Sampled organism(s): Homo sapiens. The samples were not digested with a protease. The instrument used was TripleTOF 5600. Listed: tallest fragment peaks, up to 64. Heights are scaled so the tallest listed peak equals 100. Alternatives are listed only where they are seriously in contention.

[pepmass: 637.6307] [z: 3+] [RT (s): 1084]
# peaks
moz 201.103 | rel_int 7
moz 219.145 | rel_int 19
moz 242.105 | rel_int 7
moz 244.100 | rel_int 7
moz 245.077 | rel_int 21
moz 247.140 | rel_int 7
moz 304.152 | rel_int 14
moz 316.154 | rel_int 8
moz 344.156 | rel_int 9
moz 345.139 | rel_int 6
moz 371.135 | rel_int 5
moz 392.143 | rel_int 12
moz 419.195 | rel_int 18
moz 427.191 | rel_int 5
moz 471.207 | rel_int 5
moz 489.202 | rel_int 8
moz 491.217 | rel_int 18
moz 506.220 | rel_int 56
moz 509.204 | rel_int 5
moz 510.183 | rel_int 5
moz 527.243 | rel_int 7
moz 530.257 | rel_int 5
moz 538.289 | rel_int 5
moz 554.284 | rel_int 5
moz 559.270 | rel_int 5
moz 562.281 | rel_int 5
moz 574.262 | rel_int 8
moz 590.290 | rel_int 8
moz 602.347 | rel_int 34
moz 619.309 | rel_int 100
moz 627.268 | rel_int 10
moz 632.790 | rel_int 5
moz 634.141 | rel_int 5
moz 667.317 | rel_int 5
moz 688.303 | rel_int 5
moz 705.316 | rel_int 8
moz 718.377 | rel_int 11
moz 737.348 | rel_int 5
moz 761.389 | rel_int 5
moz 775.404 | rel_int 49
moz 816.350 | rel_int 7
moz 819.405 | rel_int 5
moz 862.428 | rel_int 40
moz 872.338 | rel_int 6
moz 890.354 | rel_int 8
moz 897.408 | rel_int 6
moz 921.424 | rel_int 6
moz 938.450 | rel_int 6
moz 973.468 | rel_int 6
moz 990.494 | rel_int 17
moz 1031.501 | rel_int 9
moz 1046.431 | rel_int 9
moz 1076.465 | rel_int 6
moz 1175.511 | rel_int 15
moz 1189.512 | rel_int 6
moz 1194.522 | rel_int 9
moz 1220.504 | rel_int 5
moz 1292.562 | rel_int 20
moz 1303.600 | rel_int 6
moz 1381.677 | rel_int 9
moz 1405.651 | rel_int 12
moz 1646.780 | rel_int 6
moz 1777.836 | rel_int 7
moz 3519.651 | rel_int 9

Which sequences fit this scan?
VFDEVDTDQSGVLSDRE, probability 99%

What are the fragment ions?
219.15 -> a2+; 245.08 -> internal-DE; 247.14 -> b2+; 316.15 -> internal-VDT; 344.16 -> b3-H2O+; 345.14 -> internal-TDQ; 392.14 -> internal-FDE; 419.20 -> y3+; 489.20 -> y4-NH3+; 491.22 -> b4+; 506.22 -> y4+; 590.29 -> b5+; 619.31 -> y5+; 705.32 -> b6+; 718.38 -> y6+; 775.40 -> y7+; 862.43 -> y8+; 897.41 -> y16-H2O++; 973.47 -> y9-NH3+; 990.49 -> y9+; 1175.51 -> b11-H2O+; 1189.51 -> y11-NH3+; 1292.56 -> b12+; 1303.60 -> y12-H2O+; 1405.65 -> b13+